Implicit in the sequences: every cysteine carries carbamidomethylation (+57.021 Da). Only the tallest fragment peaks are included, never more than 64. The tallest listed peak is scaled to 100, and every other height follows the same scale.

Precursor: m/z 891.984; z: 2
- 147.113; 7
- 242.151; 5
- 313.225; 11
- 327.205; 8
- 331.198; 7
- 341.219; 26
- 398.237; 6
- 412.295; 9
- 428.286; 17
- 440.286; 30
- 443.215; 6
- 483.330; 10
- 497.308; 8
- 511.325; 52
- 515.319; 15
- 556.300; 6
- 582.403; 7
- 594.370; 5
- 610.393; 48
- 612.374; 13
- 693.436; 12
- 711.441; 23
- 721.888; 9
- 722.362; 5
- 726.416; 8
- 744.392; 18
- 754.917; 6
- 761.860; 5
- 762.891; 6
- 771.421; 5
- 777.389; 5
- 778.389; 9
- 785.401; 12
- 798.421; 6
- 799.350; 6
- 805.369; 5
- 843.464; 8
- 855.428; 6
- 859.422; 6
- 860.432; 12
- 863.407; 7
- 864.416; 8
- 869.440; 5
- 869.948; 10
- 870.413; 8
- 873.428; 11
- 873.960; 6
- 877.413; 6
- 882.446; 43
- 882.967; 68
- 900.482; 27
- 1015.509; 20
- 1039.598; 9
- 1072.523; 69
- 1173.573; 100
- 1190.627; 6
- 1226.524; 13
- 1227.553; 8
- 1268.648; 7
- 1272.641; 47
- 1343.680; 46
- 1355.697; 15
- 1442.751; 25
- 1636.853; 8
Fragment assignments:
147.113	y(1)+ +K
428.286	y(4)+ +PAL
515.319	y(5)+ +S
744.392	y(7)+ +ND
843.464	y(8)+ +V
900.482	y(9)+ +G
1015.509	y(10)+ +D
1072.523	y(11)+ +G
1173.573	y(12)+ +T
1272.641	y(13)+ +V
1343.680	y(14)+ +A
1442.751	y(15)+ +V
721.888	y(15)++
771.421	y(16)++ +V
242.151	b(3)+ +LGA
341.219	b(4)+ +V
440.286	b(5)+ +V
511.325	b(6)+ +A
610.393	b(7)+ +V
711.441	b(8)+ +T
1268.648	b(14)+
1355.697	b(15)+ +S
1636.853	b(18)+ +PAL
313.225	y(3)-H2O+
497.308	y(5)-H2O+
762.891	y(16)-NH3++
798.421	y(17)-NH3++
693.436	b(8)-H2O+
412.295	a(5)+
483.330	a(6)+
882.967	prec-H2O++
327.205	internal-GAVV
Peptide: LGAVVAVTGDGVNDSPALK (prob. 0.99)
Chemical formula: C77H131N21O27
Neutral mass: 1781.953 Da
Order taken from the database: L1-A3, N13-D14, P16-L18

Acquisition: Fragmented using HCD. Origin: chemical peptide synthesis.